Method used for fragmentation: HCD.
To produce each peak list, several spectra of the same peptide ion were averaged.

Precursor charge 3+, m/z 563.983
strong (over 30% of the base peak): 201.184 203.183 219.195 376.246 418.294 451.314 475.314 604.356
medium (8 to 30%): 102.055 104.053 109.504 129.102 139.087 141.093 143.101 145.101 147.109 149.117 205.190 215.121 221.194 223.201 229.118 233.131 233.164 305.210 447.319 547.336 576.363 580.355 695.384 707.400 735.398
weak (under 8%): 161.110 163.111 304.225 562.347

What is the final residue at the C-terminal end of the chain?
Lysine [K].

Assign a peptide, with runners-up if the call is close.
[+304.2054]-AVEMFIDEK[+304.2054] (prob. 99%)

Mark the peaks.
604.356 is b(3), 376.246 is b(1), 451.314 is y(1), 475.314 is b(2), 735.398 is b(4), 104.053 is imm(M), 305.210 is intact tag, 102.055 is imm(E), 695.384 is y(3), 576.363 is a(3), 229.118 is int. VE, 447.319 is a(2), 580.355 is y(2), 707.400 is a(4), 562.347 is y(2)-H2O

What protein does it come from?
1-deoxy-D-xylulose 5-phosphate reductoisomerase, chloroplastic (DXR, Q9XFS9), residues 414 to 422.

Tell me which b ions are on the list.
b1, b2, b3 and b4.

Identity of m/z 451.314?
m/z 451.314, ion y(1), the last residue (K), charge 1+.

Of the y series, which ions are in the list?
y1, y2 and y3.